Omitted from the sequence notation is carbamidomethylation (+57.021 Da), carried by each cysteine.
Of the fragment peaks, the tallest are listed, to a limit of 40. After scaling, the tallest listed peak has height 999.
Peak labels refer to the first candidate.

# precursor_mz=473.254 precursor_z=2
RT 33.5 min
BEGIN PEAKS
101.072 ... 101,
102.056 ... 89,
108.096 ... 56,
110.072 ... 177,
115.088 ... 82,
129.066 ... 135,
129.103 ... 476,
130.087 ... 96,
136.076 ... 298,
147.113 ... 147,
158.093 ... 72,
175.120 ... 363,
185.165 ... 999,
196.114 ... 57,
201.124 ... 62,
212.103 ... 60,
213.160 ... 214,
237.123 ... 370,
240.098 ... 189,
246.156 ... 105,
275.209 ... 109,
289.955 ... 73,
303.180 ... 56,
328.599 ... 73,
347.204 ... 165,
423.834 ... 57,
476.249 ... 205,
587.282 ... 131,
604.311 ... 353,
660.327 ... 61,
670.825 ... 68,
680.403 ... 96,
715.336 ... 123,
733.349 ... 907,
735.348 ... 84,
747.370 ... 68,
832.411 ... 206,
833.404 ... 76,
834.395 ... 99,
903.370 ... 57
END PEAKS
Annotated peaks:
175.120  y1
246.156  y2
347.204  y3
476.249  y4
604.311  y5
733.349  y6
832.411  y7
213.160  b2
158.093  y1-17
587.282  y5-17
715.336  y6-18
185.165  a2
101.072  imm(Q)
102.056  imm(E)
Best candidate: LVEQETAR
Reliability: very high, 99%
Mods: none; Molecular formula: C39H68N12O15; Bond coverage: 7 of 7; From protein: Tripartite tricarboxylate transporter family receptor (L490_0923, A0ABR4RGP8); Protein positions: 309-316; Protein's organism: Bordetella bronchiseptica; Precursor neutral mass: 944.493 Da; Order taken from the database: none

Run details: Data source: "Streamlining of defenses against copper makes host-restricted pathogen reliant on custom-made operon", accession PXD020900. Sample from Bordetella bronchiseptica. The sample: material: cells; medium: Stainer-Scholte medium. Protease for the digest: trypsin. The mass spectrometer was Q Exactive.